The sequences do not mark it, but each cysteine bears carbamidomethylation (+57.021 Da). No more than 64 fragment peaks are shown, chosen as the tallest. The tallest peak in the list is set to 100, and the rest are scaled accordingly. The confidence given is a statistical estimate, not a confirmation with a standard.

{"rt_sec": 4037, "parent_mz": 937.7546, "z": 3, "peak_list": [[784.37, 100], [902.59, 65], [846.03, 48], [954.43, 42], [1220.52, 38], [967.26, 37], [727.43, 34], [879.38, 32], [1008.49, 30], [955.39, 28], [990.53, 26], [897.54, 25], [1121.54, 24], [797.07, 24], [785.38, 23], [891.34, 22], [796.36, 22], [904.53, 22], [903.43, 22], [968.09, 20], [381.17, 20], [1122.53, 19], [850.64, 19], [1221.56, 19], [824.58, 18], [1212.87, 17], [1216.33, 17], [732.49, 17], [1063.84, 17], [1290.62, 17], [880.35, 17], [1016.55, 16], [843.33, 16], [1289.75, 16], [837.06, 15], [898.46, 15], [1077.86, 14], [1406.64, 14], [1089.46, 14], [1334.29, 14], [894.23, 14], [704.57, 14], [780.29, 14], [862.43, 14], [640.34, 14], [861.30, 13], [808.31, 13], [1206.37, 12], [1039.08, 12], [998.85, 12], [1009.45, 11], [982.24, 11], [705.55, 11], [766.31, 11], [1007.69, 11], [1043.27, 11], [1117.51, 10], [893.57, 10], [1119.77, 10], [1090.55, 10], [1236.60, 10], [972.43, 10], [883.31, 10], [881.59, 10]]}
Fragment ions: 381.17 y3 +FSK, 640.34 y5 +CV, 727.43 y6 +S, 784.37 y7 +G, 897.54 y8 +L, 954.43 y9 +G, 1117.51 y10 +Y, 1406.64 y12 +CE, 796.36 y14²⁺ +NA, 846.03 y15²⁺ +V, 902.59 y16²⁺ +I, 967.26 y17²⁺ +E, 1016.55 y18²⁺ +V, 780.29 b7, 879.38 b8 +V, 1008.49 b9 +E, 1121.54 b10 +I, 1220.52 b11 +V, 1216.33 b22²⁺, 1289.75 b23²⁺ +F, 837.06 y15-H2O²⁺, 1043.27 b19²⁺ or y19-H2O²⁺, 785.38 y7 isotope, 880.35 b8 isotope, 898.46 y8 isotope, 955.39 y9 isotope, 1009.45 b9 isotope, 1122.53 b10 isotope, 1221.56 b11 isotope
Top candidate: FSTDEEAVEIVNACEYGLGSCVFSK (high, 99%)
Modifications: only the fixed ones; Formula: C121H183N29O44S2; Monoisotopic mass: 2810.2415 Da; Error: +0.2 ppm; Share of listed intensity explained: 60%; Cleavages seen: 14 of 24; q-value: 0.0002

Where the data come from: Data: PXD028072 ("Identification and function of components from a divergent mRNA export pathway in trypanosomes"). This sample is of Trypanosoma cruzi Dm28c origin. Proteolysis: trypsin. Note that the instrument was LTQ Orbitrap XL ETD. MS2 resolution: low (0.5 m/z tolerance).